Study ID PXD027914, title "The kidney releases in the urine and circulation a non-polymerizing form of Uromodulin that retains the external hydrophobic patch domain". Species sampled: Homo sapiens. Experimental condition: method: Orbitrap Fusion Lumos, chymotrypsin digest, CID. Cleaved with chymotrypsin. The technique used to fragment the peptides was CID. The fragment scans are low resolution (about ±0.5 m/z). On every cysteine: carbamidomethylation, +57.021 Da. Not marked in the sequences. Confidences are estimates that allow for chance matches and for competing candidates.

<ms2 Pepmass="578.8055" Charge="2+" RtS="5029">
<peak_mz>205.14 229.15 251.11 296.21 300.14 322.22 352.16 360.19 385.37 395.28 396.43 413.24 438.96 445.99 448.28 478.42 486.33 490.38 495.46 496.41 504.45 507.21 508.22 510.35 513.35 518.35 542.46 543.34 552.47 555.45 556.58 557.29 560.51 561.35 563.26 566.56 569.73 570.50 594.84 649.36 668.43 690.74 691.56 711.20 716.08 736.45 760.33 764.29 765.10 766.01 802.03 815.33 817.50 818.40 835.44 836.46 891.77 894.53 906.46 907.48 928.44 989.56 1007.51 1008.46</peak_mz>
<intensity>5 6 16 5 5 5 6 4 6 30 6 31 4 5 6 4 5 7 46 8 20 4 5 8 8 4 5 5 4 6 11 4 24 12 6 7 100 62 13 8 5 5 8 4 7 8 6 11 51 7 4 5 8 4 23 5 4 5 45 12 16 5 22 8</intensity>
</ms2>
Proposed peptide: IDLAHVSVATM [near certain]
Molecular formula: C50H85N13O16S | Error: +0.6 ppm | Share of listed intensity explained: 49% | Bonds covered: 8 of 10 | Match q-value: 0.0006 | Observed mass: 1155.596 Da | Stretches of unproven order: I1-D2, H5-V6
Interpreted peaks:
229.15 → b2
251.11 → y2
322.22 → y3
395.28 → b4-H2O
396.43 → b4-H2O M+1
413.24 → b4
504.45 → b10^2
508.22 → y5
513.35 → y10-H2O^2
569.73 → precursor-H2O^2
649.36 → b6
736.45 → b7
815.33 → y8
817.50 → b8-H2O
818.40 → b8-H2O M+1
835.44 → b8
836.46 → b8 M+1
906.46 → b9
907.48 → b9 M+1
928.44 → y9
989.56 → b10-H2O
1007.51 → b10
1008.46 → b10 M+1